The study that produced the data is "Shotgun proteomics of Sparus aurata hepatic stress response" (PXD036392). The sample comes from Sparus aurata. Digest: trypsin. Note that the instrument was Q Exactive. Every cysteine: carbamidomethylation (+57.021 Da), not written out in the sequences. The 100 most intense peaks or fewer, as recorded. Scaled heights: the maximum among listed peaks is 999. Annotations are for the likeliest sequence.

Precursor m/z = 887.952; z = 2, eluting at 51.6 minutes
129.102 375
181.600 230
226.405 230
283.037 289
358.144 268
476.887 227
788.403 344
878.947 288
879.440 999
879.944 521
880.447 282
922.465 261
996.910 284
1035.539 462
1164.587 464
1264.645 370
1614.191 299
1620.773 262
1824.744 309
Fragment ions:
922.465 y8
1035.539 y9 +L
1164.587 y10 +E
788.403 y15(2+)
129.102 y1-18
878.947 prec-18(2+)
879.440 prec-17(2+)
879.944 prec-17(2+) M+1
880.447 prec-17(2+) M+2
Best hit: QAGPASVELKDDAAFQK
Estimated probability: 90%
Intensity explained: 59%
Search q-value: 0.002
Source protein: Protein disulfide-isomerase (PDIA3, A0A671XUZ4)
Position in protein: 124-140
Residues whose order the peaks leave open: Q1-A2, G3-V7, K10-K17